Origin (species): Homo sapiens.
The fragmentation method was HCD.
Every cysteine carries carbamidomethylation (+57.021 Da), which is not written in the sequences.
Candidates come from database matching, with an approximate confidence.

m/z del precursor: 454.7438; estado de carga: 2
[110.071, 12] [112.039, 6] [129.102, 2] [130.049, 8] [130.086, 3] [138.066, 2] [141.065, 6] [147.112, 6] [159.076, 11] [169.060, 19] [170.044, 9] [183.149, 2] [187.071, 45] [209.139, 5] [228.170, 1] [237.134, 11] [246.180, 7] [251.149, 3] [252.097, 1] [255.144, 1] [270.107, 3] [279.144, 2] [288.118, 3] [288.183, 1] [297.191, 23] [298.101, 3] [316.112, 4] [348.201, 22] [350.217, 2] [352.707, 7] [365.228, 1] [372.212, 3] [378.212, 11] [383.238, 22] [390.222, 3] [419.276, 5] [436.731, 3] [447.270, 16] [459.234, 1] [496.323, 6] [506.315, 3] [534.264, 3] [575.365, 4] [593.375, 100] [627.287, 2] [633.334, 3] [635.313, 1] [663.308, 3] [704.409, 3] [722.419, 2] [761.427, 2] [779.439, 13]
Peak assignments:
- 147.112: y1 +K
- 246.180: y2 +V
- 383.238: y3 +H
- 496.323: y4 +L
- 593.375: y5 +P
- 297.191: y5(2+)
- 722.419: y6 +E
- 779.439: y7 +G
- 390.222: y7(2+)
- 130.049: b1 +(+42.01)-S
- 187.071: b2 +G
- 316.112: b3 +E
- 663.308: b6 +PLH
- 129.102: y1-18
- 130.086: y1-17
- 228.170: y2-18
- 365.228: y3-18
- 704.409: y6-18
- 352.707: y6-18(2+)
- 761.427: y7-18
- 169.060: b2-18
- 298.101: b3-18
- 159.076: a2
- 288.118: a3
- 635.313: a6
- 209.139: internal HV-28
- 237.134: internal HV
- 251.149: internal LH
- 348.201: internal PLH
- 350.217: internal LHV
- 447.270: internal PLHV
- 110.071: imm. H
Possible peptides:
1. (+42.01)-SGEPLHVK: very high
PTMs: acetylation on the N-terminus
Elemental formula: C40H65N11O13
Theoretical neutral mass: 907.4763 Da
Mass error: -3.6 ppm
Explained intensity: 84%
Bond coverage: 7 of 7
Protein's organism: Homo sapiens
Order not shown by the fragments: none